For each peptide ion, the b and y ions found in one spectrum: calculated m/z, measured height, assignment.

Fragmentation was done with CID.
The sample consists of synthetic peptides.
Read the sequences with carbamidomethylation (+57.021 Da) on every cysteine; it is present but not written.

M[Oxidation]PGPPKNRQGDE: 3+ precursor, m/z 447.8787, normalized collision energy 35
148.0604 5 y1
245.0954 15 b2
263.0874 2 y2
302.1169 4 b3
312.6623 1 b6^2+
320.1089 1 y3
359.6594 3 y6^2+
369.6838 2 b7^2+
399.1697 43 b4
423.7068 1 y7^2+
447.7343 1 b8^2+
472.2332 5 y8^2+
496.2224 1 b5
511.7636 3 b9^2+
520.7596 55 y9^2+
540.2744 9 b10^2+
549.2703 100 y10^2+
597.7878 74 b11^2+
597.7968 74 y11^2+
604.2686 2 y5
624.3174 1 b6
718.3115 6 y6
738.3604 1 b7
846.4064 1 y7
894.4614 1 b8
943.4592 1 y8

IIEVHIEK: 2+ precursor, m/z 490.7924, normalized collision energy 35
147.1128 1 y1
227.1754 19 b2
263.6528 1 y4^2+
276.1554 2 y2
313.1870 1 y5^2+
356.2180 6 b3
377.7083 4 y6^2+
389.2395 4 y3
417.7396 1 b7^2+
434.2504 13 y7^2+
455.2864 2 b4
526.2984 8 y4
592.3453 4 b5
625.3668 17 y5
705.4294 4 b6
754.4094 100 y6
834.4720 6 b7
867.4935 8 y7

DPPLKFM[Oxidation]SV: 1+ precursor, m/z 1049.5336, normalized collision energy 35
310.1397 1 b3
352.1537 1 y3
423.2238 1 b4
499.2221 1 y4
551.3188 1 b5
627.3171 2 y5
698.3872 1 b6
740.4011 1 y6
837.4539 4 y7
845.4226 2 b7
932.4546 1 b8
934.5067 100 y8

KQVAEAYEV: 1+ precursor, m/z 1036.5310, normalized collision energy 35
356.2292 5 b3
410.1922 4 y3
427.2664 9 b4
481.2293 1 y4
556.3090 22 b5
610.2719 6 y5
627.3461 31 b6
681.3090 2 y6
780.3774 3 y7
790.4094 65 b7
908.4360 6 y8
919.4520 100 b8

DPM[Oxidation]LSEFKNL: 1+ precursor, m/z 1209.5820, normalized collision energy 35
360.1224 1 b3
374.2398 1 y3
473.2065 2 b4
521.3082 2 y4
560.2385 1 b5
650.3508 1 y5
689.2811 3 b6
737.3828 2 y6
836.3495 16 b7
850.4669 3 y7
964.4445 4 b8
997.5023 5 y8
1078.4874 7 b9
1094.5551 100 y9

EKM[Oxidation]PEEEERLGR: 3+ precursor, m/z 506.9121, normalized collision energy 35
173.1159 1 y3^2+
175.1190 1 y1
203.0938 1 b3^2+
232.1404 1 y2
251.1664 2 y4^2+
251.6201 2 b4^2+
258.1448 1 b2
315.6877 18 y5^2+
316.1414 18 b5^2+
345.2245 1 y3
380.2090 7 y6^2+
380.6627 7 b6^2+
405.1802 2 b3
444.7303 8 y7^2+
445.1840 8 b7^2+
501.3256 100 y4
509.2516 1 y8^2+
557.7780 65 y9^2+
587.7559 1 b9^2+
630.3682 12 y5
631.2756 29 b5
631.2957 29 y10^2+
644.2979 1 b10^2+
672.8087 2 b11^2+
695.3432 1 y11^2+
759.4108 1 y6
760.3182 1 b6
888.4534 1 y7
889.3608 1 b7
1017.4960 1 y8
1018.4034 1 b8

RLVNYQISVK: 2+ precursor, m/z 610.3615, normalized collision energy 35
246.1812 18 y2
270.1924 6 b2
323.6872 10 b5^2+
333.2133 48 y3
369.2133 21 y6^2+
369.2609 21 b3
387.7165 15 b6^2+
426.2347 1 y7^2+
444.2585 11 b7^2+
446.2973 21 y4
475.7689 1 y8^2+
483.3038 50 b4
487.7745 23 b8^2+
532.3110 1 y9^2+
537.3087 3 b9^2+
574.3559 7 y5
646.3671 39 b5
737.4192 5 y6
774.4257 100 b6
851.4622 8 y7
887.5098 76 b7
950.5306 7 y8
974.5418 75 b8
1063.6146 9 y9
1073.6102 99 b9

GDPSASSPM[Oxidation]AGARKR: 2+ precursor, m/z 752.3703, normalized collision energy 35
303.2139 1 y2
357.1405 1 b4
403.2267 1 y7^2+
428.1776 1 b5
451.7531 1 y8^2+
459.3150 1 y3
495.2691 1 y9^2+
515.2096 1 b6
530.3521 1 y4
587.3736 1 y5
601.2670 1 b13^2+
602.2416 1 b7
617.8197 1 y12^2+
658.4107 2 y6
666.3461 100 y13^2+
699.2944 1 b8
723.8596 1 y14^2+
805.4461 1 y7
902.4989 1 y8
917.3669 1 b10
989.5309 1 y9
1045.4255 1 b12
1076.5630 1 y10
1201.5266 1 b13
1329.6216 1 b14
1331.6848 1 y13

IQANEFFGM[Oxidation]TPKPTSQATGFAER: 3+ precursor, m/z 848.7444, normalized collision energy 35
242.1499 2 b2
313.1870 3 b3
340.6718 1 y6^2+
375.1987 1 y3
427.2299 1 b4
440.2196 1 y8^2+
522.2671 1 y4
534.2595 1 y10^2+
556.2725 2 b5
579.2885 1 y5
582.7858 3 y11^2+
646.8333 1 y12^2+
680.3362 3 y6
690.8345 1 b12^2+
695.3597 9 y13^2+
703.3409 2 b6
739.3608 1 b13^2+
745.8835 9 y14^2+
751.3734 2 y7
789.8847 1 b14^2+
819.4012 3 y15^2+
833.4007 2 b15^2+
879.4319 1 y8
907.4308 1 b8
921.4462 22 y17^2+
932.9485 1 b17^2+
966.4639 2 y9
994.9803 26 y18^2+
1054.4662 1 b9
1059.5017 12 y19^2+
1067.5116 1 y10
1085.5173 1 b20^2+
1116.5232 23 y20^2+
1121.0359 2 b21^2+
1152.0417 100 y21^2+
1155.5139 1 b10
1164.5643 5 y11
1185.5571 1 b22^2+
1216.0709 2 y22^2+
1252.5667 1 b11
1380.6616 1 b12
1389.7122 1 y13
1665.7941 1 b15

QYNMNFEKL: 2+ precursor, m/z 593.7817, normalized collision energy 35
260.1969 40 y2
292.1292 15 b2
389.2395 100 y3
391.1993 13 y6^2+
406.1721 5 b3
448.2207 16 y7^2+
528.2344 65 b8^2+
529.7524 14 y8^2+
536.3079 58 y4
650.3508 70 y5
651.2555 24 b5
781.3913 82 y6
798.3239 6 b6
895.4342 44 y7
927.3665 36 b7
1055.4615 17 b8
1058.4976 3 y8

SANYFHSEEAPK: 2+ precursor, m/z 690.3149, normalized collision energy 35
244.1656 22 y2
273.1194 10 b3
315.2027 26 y3
399.1931 4 y7^2+
404.1747 1 b7^2+
436.1827 19 b4
444.2453 16 y4
472.7273 5 y8^2+
533.2172 1 b9^2+
554.2589 21 y9^2+
573.2878 9 y5
583.2511 13 b5
611.2804 84 y10^2+
646.7990 15 y11^2+
660.3199 57 y6
720.3100 27 b6
797.3788 100 y7
807.3420 10 b7
936.3846 25 b8
944.4472 97 y8
1065.4272 45 b9
1107.5105 25 y9
1136.4644 68 b10
1221.5535 5 y10
1233.5171 1 b11

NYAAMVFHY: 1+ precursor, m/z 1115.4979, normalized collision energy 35
319.1401 6 y2
349.1506 5 b3
420.1878 5 b4
466.2085 20 y3
551.2283 11 b5
565.2769 13 y4
650.2966 18 b6
696.3174 13 y5
767.3545 15 y6
797.3651 18 b7
838.3916 14 y7
934.4240 100 b8
1001.4550 5 y8